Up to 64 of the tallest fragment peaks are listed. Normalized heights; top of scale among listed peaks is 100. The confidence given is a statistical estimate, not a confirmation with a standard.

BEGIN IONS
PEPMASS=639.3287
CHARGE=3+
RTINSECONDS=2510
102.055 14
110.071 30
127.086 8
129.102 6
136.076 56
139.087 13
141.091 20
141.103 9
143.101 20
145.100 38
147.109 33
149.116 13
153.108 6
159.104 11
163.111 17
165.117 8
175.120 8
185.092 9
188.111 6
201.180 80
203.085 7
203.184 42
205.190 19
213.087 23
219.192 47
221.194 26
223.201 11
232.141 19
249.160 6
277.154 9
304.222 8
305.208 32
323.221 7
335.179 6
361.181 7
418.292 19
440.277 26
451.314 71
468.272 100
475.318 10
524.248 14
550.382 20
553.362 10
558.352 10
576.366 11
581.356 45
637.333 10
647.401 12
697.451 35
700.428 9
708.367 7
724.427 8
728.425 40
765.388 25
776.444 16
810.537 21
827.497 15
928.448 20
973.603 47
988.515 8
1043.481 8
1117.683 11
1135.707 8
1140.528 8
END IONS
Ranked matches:
1) (+304.21)-IGTAEPDYGALYEGR	firm, 99%
PTMs: an iTRAQ 8-plex tag on the N-terminus
Chemical formula: C78[13C]7H130N21[15N]O28
Error: +0.7 ppm
Protein match: 1-phosphatidylinositol 4,5-bisphosphate phosphodiesterase gamma (PLCG1, A0A452FZB7)
Residues whose order the peaks leave open: none
What each peak is: 136.08 is immonium Y, 765.39 is y7, 928.45 is y8, 418.29 is b1, 232.14 is y2, 776.44 is b5, 102.06 is immonium E, 524.25 is y4, 647.40 is b4, 576.37 is b3, 637.33 is y5, 558.35 is b3-H2O, 475.32 is b2, 988.52 is b7, 1140.53 is y10, 1043.48 is y9, 175.12 is y1, 708.37 is y6, 361.18 is y3

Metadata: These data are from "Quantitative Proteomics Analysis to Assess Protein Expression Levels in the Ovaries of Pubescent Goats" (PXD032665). The origin of the sample is Capra hircus. The digest was prepared with trypsin. Mass spectrometer: Q Exactive HF.